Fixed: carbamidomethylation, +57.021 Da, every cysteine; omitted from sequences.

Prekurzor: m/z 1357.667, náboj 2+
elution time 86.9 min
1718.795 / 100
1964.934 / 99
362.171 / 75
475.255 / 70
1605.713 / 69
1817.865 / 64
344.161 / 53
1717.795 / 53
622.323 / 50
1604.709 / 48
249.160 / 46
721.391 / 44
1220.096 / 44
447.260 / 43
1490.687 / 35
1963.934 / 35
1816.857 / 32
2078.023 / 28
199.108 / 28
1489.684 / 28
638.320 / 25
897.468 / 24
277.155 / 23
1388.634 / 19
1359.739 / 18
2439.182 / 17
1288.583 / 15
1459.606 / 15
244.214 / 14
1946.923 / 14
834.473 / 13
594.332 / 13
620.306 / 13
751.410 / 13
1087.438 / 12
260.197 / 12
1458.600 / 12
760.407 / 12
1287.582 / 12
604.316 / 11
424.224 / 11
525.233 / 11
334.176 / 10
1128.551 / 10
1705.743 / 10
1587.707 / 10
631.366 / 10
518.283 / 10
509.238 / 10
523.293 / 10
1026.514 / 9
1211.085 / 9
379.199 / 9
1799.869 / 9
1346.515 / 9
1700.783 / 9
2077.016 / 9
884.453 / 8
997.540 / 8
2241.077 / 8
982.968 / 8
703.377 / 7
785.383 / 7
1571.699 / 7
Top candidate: YIPTYIFVIDTTCTEHELEELK, 99%
Modified residues: only the fixed ones
Molecular formula: C124H188N26O40S
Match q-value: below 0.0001
Protein: Protein transport protein SEC23 (EHI_008730, A0A8U0WPW4)
Fragment ions:
y2 +LK	260.20
y4 +EE	518.28
y5 +L	631.37
y6 +E	760.41
y7 +H	897.47
y8 +E	1026.51
y10 +CT	1287.58
y11 +T	1388.63
y12 +T	1489.68
y13 +D	1604.71
y14 +I	1717.80
y15 +V	1816.86
y16 +F	1963.93
y17 +I	2077.02
b2 +YI	277.16
b4 +PT	475.26
b5 +Y	638.32
b6 +I	751.41
b8 +FV	997.54
b15	1817.87
y14-NH3	1700.78
y20-NH3^2	1211.09
b5-H2O	620.31
b15-H2O	1799.87
a2	249.16
a4	447.26
internal PTY-H2O	344.16
internal PTY	362.17
internal YIF	424.22
internal EHEL	509.24
internal YIFV	523.29
internal PTYIF	622.32
internal PTYIFV	721.39
y10 M+1	1288.58
y12 M+1	1490.69
y13 M+1	1605.71
y14 M+1	1718.80

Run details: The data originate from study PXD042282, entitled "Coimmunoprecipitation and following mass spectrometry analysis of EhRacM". The sample originates from Entamoeba histolytica HM-1:IMSS. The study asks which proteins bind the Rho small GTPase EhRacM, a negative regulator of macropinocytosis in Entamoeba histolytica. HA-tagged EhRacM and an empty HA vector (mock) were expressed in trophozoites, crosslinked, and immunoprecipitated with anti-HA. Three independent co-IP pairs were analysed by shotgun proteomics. The sample: strain: HM-1:IMSS; material: trophozoites; genotype: empty vector (pEhEx-HA mock); treatment: DSP crosslinking; medium: BIS medium; extract: anti-HA co-immunoprecipitation eluate. Cleaved with trypsin. The measurements were made on Orbitrap Fusion Lumos.